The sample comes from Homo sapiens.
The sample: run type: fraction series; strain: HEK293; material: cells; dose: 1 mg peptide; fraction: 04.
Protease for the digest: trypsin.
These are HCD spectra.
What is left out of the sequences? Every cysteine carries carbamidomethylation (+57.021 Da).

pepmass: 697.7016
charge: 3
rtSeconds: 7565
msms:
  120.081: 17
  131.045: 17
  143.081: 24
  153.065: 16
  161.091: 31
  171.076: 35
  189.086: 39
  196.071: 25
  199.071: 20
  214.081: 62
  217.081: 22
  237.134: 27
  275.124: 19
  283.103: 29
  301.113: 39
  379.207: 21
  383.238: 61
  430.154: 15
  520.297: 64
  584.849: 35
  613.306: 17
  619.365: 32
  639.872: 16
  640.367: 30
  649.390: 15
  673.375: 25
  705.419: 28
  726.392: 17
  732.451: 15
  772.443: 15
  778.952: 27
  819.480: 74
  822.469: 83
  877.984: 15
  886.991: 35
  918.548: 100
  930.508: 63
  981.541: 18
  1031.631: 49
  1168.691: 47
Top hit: (carb)-STSESFIQHIVSLVHHVK (confidence 0.99)
Elemental formula: C93H147N27O28
Monoisotopic mass: 2090.0909 Da
Explained intensity: 85%
Source protein: Bcl-2-associated transcription factor 1 (BCLAF1, Q9NYF8)
Position in protein: 600-617
Species: Homo sapiens
Order not shown by the fragments: I7-Q8, H16-K18
Matched peaks: 120.081 [imm(F)]; 131.045 [b1+]; 161.091 [internal TS-CO]; 171.076 [internal TS-H2O]; 189.086 [internal TS]; 199.071 [internal SE-H2O]; 214.081 [b2-H2O+]; 217.081 [internal SE]; 237.134 [internal VH]; 275.124 [internal HH]; 301.113 [b3-H2O+]; 379.207 [internal IQH]; 383.238 [y3+]; 430.154 [b4-H2O+]; 520.297 [y4+]; 584.849 [y10++]; 619.365 [y5+]; 639.872 [y11-H2O++]; 640.367 [y11-NH3++]; 705.419 [y12++]; 732.451 [y6+]; 778.952 [y13++]; 819.480 [y7+]; 822.469 [y14++]; 877.984 [y15-H2O++]; 886.991 [y15++]; 918.548 [y8+]; 930.508 [y16++]; 1031.631 [y9+]; 1168.691 [y10+]